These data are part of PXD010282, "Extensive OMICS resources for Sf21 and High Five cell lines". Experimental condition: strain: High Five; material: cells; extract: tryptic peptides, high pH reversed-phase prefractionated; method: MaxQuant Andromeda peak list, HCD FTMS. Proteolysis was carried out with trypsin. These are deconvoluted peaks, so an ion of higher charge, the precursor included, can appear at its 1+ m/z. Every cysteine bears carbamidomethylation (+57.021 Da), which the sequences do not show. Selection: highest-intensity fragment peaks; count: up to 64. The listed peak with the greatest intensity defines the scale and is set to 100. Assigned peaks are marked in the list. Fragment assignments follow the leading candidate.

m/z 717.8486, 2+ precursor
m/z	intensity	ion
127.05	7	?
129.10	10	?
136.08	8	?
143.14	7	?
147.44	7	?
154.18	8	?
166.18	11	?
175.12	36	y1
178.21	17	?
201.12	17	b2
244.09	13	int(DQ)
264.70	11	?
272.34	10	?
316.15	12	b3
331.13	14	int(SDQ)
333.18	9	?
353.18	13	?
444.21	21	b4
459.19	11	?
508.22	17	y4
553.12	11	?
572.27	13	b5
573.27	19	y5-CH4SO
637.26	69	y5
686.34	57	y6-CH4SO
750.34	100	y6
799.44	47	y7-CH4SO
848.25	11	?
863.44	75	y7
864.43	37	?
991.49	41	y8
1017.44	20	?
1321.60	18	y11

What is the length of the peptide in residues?
12 amino acid residues.

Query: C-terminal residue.
Arginine, written R.

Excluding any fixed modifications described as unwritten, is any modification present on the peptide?
Yes, oxidation on M10.

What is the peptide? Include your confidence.
ISDQQLLEAM[Oxidation]DR - 99%